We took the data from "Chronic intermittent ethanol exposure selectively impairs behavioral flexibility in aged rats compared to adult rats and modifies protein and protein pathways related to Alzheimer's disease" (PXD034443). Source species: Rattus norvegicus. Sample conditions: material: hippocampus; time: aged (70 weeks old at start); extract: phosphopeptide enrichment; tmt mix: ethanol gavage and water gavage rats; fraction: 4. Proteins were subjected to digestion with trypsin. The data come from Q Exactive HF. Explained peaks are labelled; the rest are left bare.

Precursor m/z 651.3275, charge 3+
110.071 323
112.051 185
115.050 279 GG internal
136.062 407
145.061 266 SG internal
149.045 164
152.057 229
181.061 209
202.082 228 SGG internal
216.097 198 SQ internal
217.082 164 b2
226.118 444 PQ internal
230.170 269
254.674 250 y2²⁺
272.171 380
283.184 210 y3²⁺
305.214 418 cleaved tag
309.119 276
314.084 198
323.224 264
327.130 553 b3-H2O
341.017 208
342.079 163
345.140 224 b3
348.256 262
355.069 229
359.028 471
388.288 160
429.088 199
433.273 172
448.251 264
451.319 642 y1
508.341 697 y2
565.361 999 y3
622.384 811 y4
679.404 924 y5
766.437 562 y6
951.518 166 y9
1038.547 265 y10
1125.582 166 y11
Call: ESQLSGPQSSGGASGGGGK(tmtpro) (99%)
Elemental formula: C72[13C]7H131N23[15N]2O32 | Matched intensity: 63% | Bond coverage: 11 of 18 | Organism: Rattus norvegicus | Neutral mass: 1950.961 Da | Residues the ladder does not order: E1-S2, L4-Q8, G11-A13